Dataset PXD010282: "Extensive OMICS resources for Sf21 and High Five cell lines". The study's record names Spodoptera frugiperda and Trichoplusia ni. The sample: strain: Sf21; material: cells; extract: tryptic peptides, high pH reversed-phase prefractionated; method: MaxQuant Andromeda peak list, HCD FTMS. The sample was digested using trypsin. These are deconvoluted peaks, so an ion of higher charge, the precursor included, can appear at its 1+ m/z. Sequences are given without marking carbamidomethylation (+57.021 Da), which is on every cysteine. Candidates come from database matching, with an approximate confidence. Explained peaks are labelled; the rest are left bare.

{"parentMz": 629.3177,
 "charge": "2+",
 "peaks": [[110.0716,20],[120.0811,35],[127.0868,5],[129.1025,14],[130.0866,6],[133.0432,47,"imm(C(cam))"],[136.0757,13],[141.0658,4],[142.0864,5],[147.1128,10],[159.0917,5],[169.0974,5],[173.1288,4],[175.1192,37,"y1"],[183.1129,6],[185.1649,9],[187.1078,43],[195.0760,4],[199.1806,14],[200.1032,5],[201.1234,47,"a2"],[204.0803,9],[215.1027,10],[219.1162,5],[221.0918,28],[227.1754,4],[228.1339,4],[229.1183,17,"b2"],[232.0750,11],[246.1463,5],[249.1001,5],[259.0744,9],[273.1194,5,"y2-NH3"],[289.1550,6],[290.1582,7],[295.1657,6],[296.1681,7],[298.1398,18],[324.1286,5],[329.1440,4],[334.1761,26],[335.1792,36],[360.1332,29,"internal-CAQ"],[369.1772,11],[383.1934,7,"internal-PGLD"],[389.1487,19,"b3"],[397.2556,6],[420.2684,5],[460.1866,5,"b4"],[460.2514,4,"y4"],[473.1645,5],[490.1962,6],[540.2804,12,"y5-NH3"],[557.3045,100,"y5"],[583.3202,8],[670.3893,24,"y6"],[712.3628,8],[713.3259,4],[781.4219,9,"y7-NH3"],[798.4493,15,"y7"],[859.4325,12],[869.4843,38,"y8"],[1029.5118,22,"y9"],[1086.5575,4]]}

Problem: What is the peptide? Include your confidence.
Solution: DLCAQIPGLDR
Est. probability: 99%

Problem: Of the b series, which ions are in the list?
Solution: b2, b3 and b4.

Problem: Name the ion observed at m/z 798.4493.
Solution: The peak at m/z 798.4493 is y7: the last 7 residues (QIPGLDR), charge 1+.